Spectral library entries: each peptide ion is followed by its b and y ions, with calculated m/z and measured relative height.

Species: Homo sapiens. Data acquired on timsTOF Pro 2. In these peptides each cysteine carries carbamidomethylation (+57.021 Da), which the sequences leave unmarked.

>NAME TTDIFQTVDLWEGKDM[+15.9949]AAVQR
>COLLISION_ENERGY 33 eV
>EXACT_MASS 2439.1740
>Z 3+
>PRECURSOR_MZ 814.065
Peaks
318.130 | 912 b3; 402.246 | 260 y3; 431.214 | 367 b4; 473.283 | 443 y4; 496.253 | 551 y9^2; 544.320 | 304 y5; 560.774 | 513 y10^2; 578.282 | 583 b5;
653.814 | 519 y11^2; 691.356 | 323 y6; 706.341 | 424 b6; 767.870 | 1000 y13^2; 806.383 | 285 y7; 807.388 | 272 b7; 817.404 | 399 y14^2; 817.907 | 411 b14^2;
867.928 | 386 y15^2; 875.420 | 279 b15^2; 931.957 | 646 y16^2; 948.938 | 279 b16^2; 1005.491 | 905 y17^2; 1019.975 | 374 b18^2; 1021.484 | 63 b9; 1062.033 | 588 y18^2;
1119.547 | 354 y19^2; 1120.542 | 374 y10; 1134.568 | 405 b10; 1170.070 | 323 y20^2; 1419.705 | 127 y12

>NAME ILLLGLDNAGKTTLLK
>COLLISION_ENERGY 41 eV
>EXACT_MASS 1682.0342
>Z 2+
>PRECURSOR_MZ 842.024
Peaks
227.175 | 584 b2; 340.259 | 592 b3; 373.281 | 77 y3; 453.344 | 208 b4; 474.329 | 1000 y4; 510.365 | 415 b5; 575.376 | 308 y5; 623.449 | 338 b6;
738.476 | 639 b7; 760.493 | 869 y7; 831.530 | 377 y8; 852.519 | 200 b8; 945.573 | 77 y9; 980.578 | 154 b10; 1060.600 | 600 y10; 1173.684 | 377 y11;
1230.705 | 508 y12; 1343.789 | 392 y13; 1456.873 | 308 y14

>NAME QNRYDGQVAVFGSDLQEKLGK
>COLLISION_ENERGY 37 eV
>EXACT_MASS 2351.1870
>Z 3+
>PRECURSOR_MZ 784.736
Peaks
317.218 | 182 y3; 408.253 | 302 y7^2; 431.694 | 947 b7^2; 445.313 | 306 y4; 481.228 | 521 b8^2; 509.282 | 234 y9^2; 516.747 | 1000 b9^2; 537.793 | 354 y10^2;
566.281 | 249 b10^2; 574.356 | 254 y5; 611.327 | 493 y11^2; 639.815 | 302 b11^2; 660.862 | 483 y12^2; 668.326 | 234 b12^2; 677.300 | 211 b5; 702.414 | 100 y6;
711.842 | 378 b13^2; 734.322 | 67 b6; 745.914 | 249 y14^2; 815.499 | 244 y7; 862.380 | 254 b7; 889.926 | 325 b16^2; 930.525 | 234 y8; 961.449 | 330 b8;
1017.557 | 48 y9; 1018.495 | 340 b18^2; 1032.486 | 349 b9; 1074.579 | 57 y10; 1075.037 | 144 b19^2; 1103.548 | 215 b20^2; 1112.572 | 211 y20^2; 1131.554 | 287 b10;
1221.647 | 215 y11; 1278.623 | 258 b11; 1320.716 | 167 y12

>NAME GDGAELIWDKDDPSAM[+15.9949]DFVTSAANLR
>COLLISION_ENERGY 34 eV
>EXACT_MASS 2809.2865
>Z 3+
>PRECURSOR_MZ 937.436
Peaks
402.246 | 330 y3; 473.283 | 637 y4; 544.320 | 494 y5; 631.352 | 417 y6; 656.322 | 439 y12^2; 656.325 | 824 b7; 658.294 | 868 b12^2; 732.400 | 1000 y7;
831.468 | 417 y8; 842.404 | 527 b8; 978.537 | 593 y9; 990.420 | 583 b18^2; 1039.954 | 791 b19^2; 1077.992 | 670 y19^2; 1090.478 | 242 b20^2; 1093.564 | 110 y10;
1133.994 | 308 b21^2; 1499.665 | 264 b14

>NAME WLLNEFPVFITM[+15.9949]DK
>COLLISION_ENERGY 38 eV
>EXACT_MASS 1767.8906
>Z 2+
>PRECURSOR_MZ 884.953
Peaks
300.171 | 621 b2; 413.255 | 337 b3; 510.223 | 800 y4; 527.298 | 916 b4; 623.307 | 684 y5; 656.340 | 463 b5; 770.375 | 316 y6; 803.409 | 1000 b6;
869.444 | 505 y7; 966.496 | 1000 y8; 999.530 | 274 b8; 1113.565 | 411 y9; 1242.608 | 453 y10; 1259.682 | 126 b10; 1356.650 | 274 y11; 1360.730 | 105 b11;
1469.734 | 232 y12; 1582.819 | 116 y13